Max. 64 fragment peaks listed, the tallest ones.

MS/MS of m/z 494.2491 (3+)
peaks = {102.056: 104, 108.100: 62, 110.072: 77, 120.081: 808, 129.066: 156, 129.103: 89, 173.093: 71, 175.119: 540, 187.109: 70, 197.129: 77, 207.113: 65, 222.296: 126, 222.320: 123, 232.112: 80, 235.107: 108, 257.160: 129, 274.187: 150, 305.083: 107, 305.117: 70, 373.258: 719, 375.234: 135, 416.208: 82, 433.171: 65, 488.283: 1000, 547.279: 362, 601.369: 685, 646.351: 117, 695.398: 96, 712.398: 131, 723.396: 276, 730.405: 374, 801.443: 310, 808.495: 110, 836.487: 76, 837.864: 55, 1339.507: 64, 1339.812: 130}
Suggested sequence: FSTDTQAEIDVVR
Match probability: 99%
Chemical formula: C63H101N17O24; Calculated monoisotopic mass: 1479.7205 Da; Matched intensity: 67%; Bond coverage: 8 of 12; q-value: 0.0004; Species: Sordaria macrospora; Measured neutral mass: 1479.725 Da; Order not shown by the fragments: F1-S2, T3-Q6
Assignments: 488.283 (y4) | 120.081 (imm F) | 373.258 (y3) | 601.369 (y5) | 175.119 (y1) | 730.405 (y6) | 801.443 (y7) | 274.187 (y2) | 712.398 (y6-H2O) | 257.160 (y2-NH3) | 235.107 (b2) | 102.056 (imm E) | 207.113 (a2) | 433.171 (b4-H2O)

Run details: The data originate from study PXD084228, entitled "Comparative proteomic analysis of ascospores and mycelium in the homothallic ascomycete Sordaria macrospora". The analysed material came from Sordaria macrospora. Recorded for this sample: genotype: wild type; medium: SWG medium. The peptides come from proteins digested with trypsin. Instrument: Q Exactive HF; fragmentation: HCD.